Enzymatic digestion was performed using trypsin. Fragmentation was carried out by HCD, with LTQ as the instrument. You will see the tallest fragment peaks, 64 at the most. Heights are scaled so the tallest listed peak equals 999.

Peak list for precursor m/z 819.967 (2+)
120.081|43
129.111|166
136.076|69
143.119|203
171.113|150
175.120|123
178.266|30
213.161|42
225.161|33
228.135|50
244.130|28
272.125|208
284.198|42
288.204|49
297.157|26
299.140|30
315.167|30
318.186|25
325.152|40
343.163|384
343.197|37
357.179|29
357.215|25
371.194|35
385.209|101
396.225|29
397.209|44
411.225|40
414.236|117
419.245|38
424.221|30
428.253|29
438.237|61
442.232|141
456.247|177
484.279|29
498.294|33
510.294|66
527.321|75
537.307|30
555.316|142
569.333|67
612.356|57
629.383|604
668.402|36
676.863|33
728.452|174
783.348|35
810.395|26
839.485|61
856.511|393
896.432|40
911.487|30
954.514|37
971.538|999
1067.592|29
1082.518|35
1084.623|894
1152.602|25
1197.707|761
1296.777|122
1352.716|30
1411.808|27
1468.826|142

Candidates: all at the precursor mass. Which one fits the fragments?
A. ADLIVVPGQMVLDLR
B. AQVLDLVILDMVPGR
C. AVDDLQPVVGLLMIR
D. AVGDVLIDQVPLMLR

Option: D; peptide: AVGDVLIDQVPLMLR.

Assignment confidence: confident, 99%
Peak labels:
143.119  a2
171.113  b2
175.120  y1
213.161  internal-VL
228.135  b3
272.125  internal-VGD
288.204  y2
315.167  a4
325.152  b4-H2O
343.163  b4
357.179  internal-IDQ
371.194  internal-VGDV
385.209  internal-GDVL
414.236  a5
419.245  y3
424.221  b5-H2O
442.232  b5
456.247  internal-IDQV
527.321  a6
537.307  b6-H2O
555.316  b6
612.356  y5-NH3
629.383  y5
668.402  b7
728.452  y6
839.485  y7-NH3
856.511  y7
911.487  b9
954.514  y8-NH3
971.538  y8
1067.592  y9-NH3
1084.623  y9
1197.707  y10
1296.777  y11
1411.808  y12
1468.826  y13